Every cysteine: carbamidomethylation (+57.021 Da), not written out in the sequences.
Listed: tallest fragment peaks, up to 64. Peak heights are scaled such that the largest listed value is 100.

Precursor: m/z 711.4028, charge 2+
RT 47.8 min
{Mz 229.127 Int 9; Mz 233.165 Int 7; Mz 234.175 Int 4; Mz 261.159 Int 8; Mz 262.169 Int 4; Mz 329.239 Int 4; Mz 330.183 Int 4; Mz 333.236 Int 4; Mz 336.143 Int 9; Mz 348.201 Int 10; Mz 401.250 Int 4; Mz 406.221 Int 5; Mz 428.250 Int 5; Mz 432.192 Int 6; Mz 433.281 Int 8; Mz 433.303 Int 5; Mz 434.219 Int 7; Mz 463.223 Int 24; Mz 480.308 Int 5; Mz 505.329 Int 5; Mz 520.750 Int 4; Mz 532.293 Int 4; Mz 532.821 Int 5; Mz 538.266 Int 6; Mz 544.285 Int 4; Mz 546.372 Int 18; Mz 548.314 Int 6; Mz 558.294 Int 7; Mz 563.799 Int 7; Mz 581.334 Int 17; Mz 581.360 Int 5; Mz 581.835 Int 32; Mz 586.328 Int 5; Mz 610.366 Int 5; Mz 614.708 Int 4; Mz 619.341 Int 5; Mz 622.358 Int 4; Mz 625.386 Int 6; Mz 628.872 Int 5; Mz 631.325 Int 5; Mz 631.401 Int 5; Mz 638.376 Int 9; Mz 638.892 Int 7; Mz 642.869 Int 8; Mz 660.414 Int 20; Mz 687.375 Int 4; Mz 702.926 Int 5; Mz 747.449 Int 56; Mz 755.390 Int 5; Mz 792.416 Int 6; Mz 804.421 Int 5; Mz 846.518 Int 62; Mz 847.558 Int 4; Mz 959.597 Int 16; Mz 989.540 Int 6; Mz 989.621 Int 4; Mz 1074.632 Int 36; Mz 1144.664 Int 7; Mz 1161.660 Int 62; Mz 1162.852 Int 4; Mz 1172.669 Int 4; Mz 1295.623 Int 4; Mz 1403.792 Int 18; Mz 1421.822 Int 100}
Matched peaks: {"a2": 233.17, "b2": 261.16, "b3-18": 330.18, "b3": 348.20, "y4": 433.28, "b4": 463.22, "y9^2+": 480.31, "y5": 546.37, "b5-18": 558.29, "y11^2+": 581.33, "y12-18^2+": 628.87, "y6": 660.41, "y7": 747.45, "y8": 846.52, "y9": 959.60, "b9": 989.54, "y10": 1074.63, "y11": 1161.66, "p": 1421.82}
Ranking:
  FLSDLVSNITGKK 0.99
Molecular formula: C64H108N16O20; Calculated monoisotopic mass: 1420.7926 Da; Cleavages seen: 8 of 12; Protein match: (thale cress) hypothetical protein (At3g20680, A0A384KMG1); Residues: 326-338; Observed mass: 1420.791 Da

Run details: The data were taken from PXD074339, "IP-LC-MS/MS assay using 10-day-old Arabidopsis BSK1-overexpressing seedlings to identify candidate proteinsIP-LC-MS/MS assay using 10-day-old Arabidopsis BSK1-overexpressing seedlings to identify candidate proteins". The sample was taken from Arabidopsis thaliana. Recorded for this sample: material: seedlings; time: 10 days; extract: anti-GFP immunoprecipitation. Proteins were digested with trypsin. Fragment spectra were generated by CID and measured on timsTOF Pro.